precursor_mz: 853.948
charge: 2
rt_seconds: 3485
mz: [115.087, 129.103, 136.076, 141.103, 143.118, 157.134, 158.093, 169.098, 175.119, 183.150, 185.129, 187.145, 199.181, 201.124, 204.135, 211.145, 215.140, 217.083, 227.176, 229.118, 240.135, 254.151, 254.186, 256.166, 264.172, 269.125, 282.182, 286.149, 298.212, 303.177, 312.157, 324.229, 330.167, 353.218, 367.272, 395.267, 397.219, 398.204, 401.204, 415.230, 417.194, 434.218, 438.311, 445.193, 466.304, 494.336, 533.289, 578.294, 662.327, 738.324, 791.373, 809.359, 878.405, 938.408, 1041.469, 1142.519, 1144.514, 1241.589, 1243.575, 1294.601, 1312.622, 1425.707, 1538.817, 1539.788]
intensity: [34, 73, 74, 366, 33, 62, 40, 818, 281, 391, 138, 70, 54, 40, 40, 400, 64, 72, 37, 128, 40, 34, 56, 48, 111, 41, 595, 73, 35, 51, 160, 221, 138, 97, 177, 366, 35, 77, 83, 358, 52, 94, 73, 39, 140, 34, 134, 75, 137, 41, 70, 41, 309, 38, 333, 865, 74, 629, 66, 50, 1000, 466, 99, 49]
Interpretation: APIIAVTYSEEVMQR (99%)
Mods: none
Monoisotopic mass: 1705.8709 Da
Intensity explained: 83%
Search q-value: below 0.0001
Measured neutral mass: 1705.881 Da
Fragment ions:
m/z 1312.62: y11
m/z 1142.52: y9
m/z 169.10: b2
m/z 1241.59: y10
m/z 282.18: b3
m/z 1425.71: y12
m/z 211.15: internal PI
m/z 183.15: internal PI-CO
m/z 141.10: a2
m/z 395.27: b4
m/z 1041.47: y8
m/z 878.41: y7
m/z 175.12: y1
m/z 324.23: internal PII
m/z 367.27: a4
m/z 466.30: b5
m/z 185.13: internal IA
m/z 662.33: y5
m/z 533.29: y4
m/z 229.12: internal EV
m/z 264.17: b3-H2O
m/z 434.22: y3
m/z 136.08: Y immonium
m/z 286.15: y2-NH3
m/z 438.31: a5
m/z 217.08: internal SE
m/z 791.37: y6
m/z 157.13: internal IA-CO
m/z 254.19: a3
m/z 199.18: internal II-CO
m/z 417.19: y3-NH3
m/z 303.18: y2
m/z 1294.60: y11-H2O
m/z 201.12: internal VT
m/z 158.09: y1-NH3
m/z 445.19: internal SEEV
m/z 227.18: internal II
m/z 298.21: internal IIA
m/z 494.34: internal PIIAV

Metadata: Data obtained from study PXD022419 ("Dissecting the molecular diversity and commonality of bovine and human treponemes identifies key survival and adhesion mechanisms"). Cell pellets lysed in SDS/DTT with heating and sonication, FASP digestion with trypsin, desalted; nanoLC on a 50 cm C18 column with a 90 min gradient; Q Exactive data-dependent top-10 HCD. Conditions of this sample: material: cell pellet. The sample was digested using trypsin. Note that the instrument was Q Exactive.